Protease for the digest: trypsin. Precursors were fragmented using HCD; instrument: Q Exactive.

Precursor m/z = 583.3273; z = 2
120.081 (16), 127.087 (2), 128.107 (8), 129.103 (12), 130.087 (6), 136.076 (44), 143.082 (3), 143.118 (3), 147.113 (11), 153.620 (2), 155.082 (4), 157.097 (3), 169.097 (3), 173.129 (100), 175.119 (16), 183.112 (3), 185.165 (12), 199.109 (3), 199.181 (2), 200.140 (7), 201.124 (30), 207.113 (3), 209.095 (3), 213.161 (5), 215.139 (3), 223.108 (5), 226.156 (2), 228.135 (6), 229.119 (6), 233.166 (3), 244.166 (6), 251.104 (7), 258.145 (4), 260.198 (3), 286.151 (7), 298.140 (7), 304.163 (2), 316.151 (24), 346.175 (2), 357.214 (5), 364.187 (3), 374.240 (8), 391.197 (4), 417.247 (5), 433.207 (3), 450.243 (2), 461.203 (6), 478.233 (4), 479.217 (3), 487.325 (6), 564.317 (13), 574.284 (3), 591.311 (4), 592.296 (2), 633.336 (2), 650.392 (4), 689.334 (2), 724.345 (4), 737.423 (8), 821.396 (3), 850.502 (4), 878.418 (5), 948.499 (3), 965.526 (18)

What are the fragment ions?
- 147.113: y(1)
- 260.198: y(2)
- 374.240: y(3)
- 487.325: y(4)
- 650.392: y(5)
- 737.423: y(6)
- 850.502: y(7)
- 965.526: y(8)
- 201.124: b(2)
- 316.151: b(3)
- 129.103: y(1)-H2O
- 130.087: y(1)-NH3
- 357.214: y(3)-NH3
- 417.247: y(7)-NH3^2+
- 948.499: y(8)-NH3
- 183.112: b(2)-H2O
- 298.140: b(3)-H2O
- 173.129: a(2)
- 200.140: internal-LN-CO
- 223.108: internal-SY-CO
- 228.135: internal-LN
- 229.119: internal-ID
- 251.104: internal-SY
- 346.175: internal-LSY-H2O
- 364.187: internal-LSY
- 391.197: internal-YLN
- 478.233: internal-SYLN
- 479.217: internal-DLSY
- 136.076: imm(Y)

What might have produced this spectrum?
SIDLSYLNIK
Match probability: 0.99

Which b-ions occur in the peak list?
b2 and b3.

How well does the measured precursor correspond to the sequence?
Taking 583.3268 as the calculated m/z, the error equals +0.9 ppm.

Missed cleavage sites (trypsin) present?
Count: 0.

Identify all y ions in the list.
y1, y2, y3, y4, y5, y6, y7 and y8.